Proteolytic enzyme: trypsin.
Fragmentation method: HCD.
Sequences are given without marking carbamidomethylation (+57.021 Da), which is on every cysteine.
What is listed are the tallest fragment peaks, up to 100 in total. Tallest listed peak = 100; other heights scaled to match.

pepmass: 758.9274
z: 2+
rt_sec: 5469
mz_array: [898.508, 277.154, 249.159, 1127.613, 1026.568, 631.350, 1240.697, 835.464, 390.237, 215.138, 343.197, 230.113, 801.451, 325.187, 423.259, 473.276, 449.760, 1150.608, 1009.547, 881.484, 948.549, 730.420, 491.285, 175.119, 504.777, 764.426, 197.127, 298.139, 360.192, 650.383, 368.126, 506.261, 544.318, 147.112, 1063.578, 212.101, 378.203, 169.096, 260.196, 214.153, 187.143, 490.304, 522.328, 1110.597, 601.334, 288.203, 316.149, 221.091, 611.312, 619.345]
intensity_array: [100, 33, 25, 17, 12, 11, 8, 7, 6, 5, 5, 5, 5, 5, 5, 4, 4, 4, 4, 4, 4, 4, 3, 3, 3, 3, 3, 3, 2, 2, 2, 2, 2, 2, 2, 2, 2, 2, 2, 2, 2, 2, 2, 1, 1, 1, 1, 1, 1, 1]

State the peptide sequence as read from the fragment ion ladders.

Neutral precursor mass: 1515.840 Da, from m/z 758.9274 at charge 2+.

Beginning at water plus a proton (19.018), read the y ions from the C-terminus:
y1 175.119: +156.101 = R
y2 288.203: +113.084 = L/I
y4 544.318: +256.115 = perhaps Q + Q
y5 631.350: +87.032 = S
y6 730.420: +99.070 = V
y7 801.451: +71.031 = A
y8 898.508: +97.057 = P
y9 1026.568: +128.060 = Q
y10 1127.613: +101.045 = T
y11 1240.697: +113.084 = L/I
From: last y ion; to: whole peptide (MH+); difference: 276.15 = maybe L/I + Y; order not shown

b series, read from the N-terminus, beginning at a proton (1.007):
b2 277.154: +276.147 = maybe L/I + Y; order not shown
b3 390.237: +113.083 = L/I
b4 491.285: +101.048 = T
b5 619.345: +128.060 = Q

Together the steps give <gap 276.147>LTQPAVS<gap 256.115>LR, with each open stretch written as its mass. Mass does not tell L from I, so L stands for either.

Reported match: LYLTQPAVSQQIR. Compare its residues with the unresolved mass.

The gap of 276.147 is LY, calculated 276.147.
The gap of 256.115 is QQ, calculated 256.117.
Peptide mass: 1515.841 Da (calculated).

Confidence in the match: 0.99
Ion assignments: int. PA = 169.096 | y1 = 175.119 | int. LT-CO = 187.143 | int. LT-H2O = 197.127 | int. TQ-H2O = 212.101 | int. LT = 215.138 | int. TQ = 230.113 | a2 = 249.159 | b2 = 277.154 | y2 = 288.203 | int. LTQ-H2O = 325.187 | int. LTQ = 343.197 | int. YLT-H2O = 360.192 | int. YLT = 378.203 | b3 = 390.237 | y8++ = 449.760 | b4-H2O = 473.276 | b4 = 491.285 | y9-H2O++ = 504.777 | int. YLTQ = 506.261 | y4 = 544.318 | b5-H2O = 601.334 | int. PAVSQQ = 611.312 | b5 = 619.345 | y5 = 631.350 | y6 = 730.420 | y7 = 801.451 | y8-NH3 = 881.484 | y8 = 898.508 | y9-NH3 = 1009.547 | y9 = 1026.568 | y10-NH3 = 1110.597 | y10 = 1127.613 | y11 = 1240.697
Likely interfering peptide: YGM[Oxidation]SDLANGAVYIK (2+), giving y1 = 147.112 | b2 = 221.091 | y2 = 260.196 | b3 = 368.126 | y3 = 423.259 | y4 = 522.328 | y6 = 650.383 | y7 = 764.426 | y8 = 835.464 | y9 = 948.549 | y10 = 1063.578 | y11 = 1150.608